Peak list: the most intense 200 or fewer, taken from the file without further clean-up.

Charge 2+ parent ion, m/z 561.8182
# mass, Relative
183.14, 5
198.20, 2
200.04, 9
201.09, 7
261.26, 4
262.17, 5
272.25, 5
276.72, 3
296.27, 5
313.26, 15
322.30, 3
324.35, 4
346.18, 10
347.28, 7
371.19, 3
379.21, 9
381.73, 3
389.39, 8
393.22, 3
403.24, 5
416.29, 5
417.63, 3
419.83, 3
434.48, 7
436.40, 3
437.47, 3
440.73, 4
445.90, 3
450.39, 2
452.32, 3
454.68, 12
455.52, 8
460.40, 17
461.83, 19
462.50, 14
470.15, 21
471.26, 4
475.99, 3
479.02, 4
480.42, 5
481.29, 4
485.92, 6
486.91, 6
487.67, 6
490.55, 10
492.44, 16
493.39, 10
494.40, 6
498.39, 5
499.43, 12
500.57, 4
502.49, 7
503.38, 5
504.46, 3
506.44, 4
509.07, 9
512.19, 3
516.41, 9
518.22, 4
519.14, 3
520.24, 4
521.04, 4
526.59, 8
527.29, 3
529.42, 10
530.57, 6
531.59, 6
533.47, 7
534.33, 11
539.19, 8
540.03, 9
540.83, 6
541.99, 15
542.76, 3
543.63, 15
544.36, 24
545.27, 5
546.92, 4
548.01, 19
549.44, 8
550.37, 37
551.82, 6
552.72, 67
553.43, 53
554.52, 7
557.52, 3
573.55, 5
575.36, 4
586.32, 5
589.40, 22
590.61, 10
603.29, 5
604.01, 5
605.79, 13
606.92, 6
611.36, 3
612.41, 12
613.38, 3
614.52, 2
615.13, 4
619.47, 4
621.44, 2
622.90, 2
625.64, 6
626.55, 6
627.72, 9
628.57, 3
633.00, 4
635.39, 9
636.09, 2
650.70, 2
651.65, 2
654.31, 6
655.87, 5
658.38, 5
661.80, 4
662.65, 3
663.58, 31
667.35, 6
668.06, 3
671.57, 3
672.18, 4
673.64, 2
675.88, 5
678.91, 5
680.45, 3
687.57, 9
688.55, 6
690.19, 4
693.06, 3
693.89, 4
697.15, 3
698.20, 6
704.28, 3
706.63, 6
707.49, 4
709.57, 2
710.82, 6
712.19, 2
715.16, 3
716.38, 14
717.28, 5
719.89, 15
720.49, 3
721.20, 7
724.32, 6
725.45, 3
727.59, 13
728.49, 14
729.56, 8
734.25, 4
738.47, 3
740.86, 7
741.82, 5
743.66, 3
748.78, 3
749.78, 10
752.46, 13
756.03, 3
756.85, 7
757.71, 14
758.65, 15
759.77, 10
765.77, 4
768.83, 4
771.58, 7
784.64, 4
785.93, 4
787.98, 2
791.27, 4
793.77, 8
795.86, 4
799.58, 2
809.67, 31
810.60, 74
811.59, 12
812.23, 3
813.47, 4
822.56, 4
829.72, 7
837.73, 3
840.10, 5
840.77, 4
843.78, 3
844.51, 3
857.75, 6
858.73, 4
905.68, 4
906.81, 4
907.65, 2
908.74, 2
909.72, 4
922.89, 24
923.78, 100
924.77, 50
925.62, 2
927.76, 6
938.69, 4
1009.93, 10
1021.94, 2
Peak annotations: b_2 = 200.04 | b_3-NH3 = 296.27 | b_3 = 313.26 | y_4 = 436.40 | b_4 = 460.40 | y_8(2+) = 462.50 | y_5 = 550.37 | prec-H2O(2+) = 552.72 | b_5 = 573.55 | y_6 = 663.58 | b_6 = 687.57 | b_7 = 758.65 | y_7 = 810.60 | y_7+i = 811.59 | y_8 = 923.78 | y_8+i = 924.77
Peptide call: AQLFINAFAK [confident, 99%]
PTMs: none; Calculated monoisotopic mass: 1121.6233 Da; Error: -1.3 ppm; Matched intensity: 28%; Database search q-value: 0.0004; Organism: Selaginella moellendorffii; Precursor neutral mass: 1121.622 Da

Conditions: The sample originates from Selaginella moellendorffii. Sample conditions: run type: fraction series; material: green tissue; extract: native protein extract, size exclusion chromatography; fraction: SEC fraction 03. Digestion of the proteins employed trypsin. Measurements were performed with Orbitrap Fusion Lumos as the instrument. Fragment masses are of low resolution, good to about 0.5 m/z.